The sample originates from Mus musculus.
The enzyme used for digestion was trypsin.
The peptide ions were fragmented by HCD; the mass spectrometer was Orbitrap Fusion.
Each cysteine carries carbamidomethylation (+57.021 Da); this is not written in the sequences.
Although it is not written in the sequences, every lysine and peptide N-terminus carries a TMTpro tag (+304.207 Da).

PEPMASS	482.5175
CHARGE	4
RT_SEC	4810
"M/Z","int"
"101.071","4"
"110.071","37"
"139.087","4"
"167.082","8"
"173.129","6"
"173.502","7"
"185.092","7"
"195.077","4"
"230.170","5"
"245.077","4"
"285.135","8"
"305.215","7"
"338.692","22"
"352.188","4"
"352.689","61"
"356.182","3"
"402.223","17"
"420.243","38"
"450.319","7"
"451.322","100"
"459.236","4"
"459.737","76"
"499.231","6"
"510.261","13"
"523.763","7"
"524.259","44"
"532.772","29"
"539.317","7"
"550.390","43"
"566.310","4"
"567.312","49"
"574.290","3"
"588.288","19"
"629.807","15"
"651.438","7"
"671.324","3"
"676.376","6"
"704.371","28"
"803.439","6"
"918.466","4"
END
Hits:
1. DFHVDEQTTVK (99%)
Mods: only the fixed ones | Theoretical neutral mass: 1926.0344 Da | Precursor mass error: +3.4 ppm | Share of listed intensity explained: 81% | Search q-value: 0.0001 | Protein match: Alpha-1-antiproteinase (SERPINA1, P34955) | Protein positions: 229-239 | Precursor neutral mass: 1926.041 Da | Residues whose order the peaks leave open: none
Fragment assignments:
imm Q 101.071
imm H 110.071
internal DE 245.077
internal FH 285.135
intact tag 305.215
b3 2+ 352.689
b4 2+ 402.223
b1 420.243
y1 451.322
b5 2+ 459.737
internal FHVD 499.231
b6 2+ 524.259
a2 539.317
y2 550.390
b2 567.312
b7 2+ 588.288
b8-H2O 2+ 629.807
y3 651.438
a3 676.376
b3 704.371
b4 803.439
b5 918.466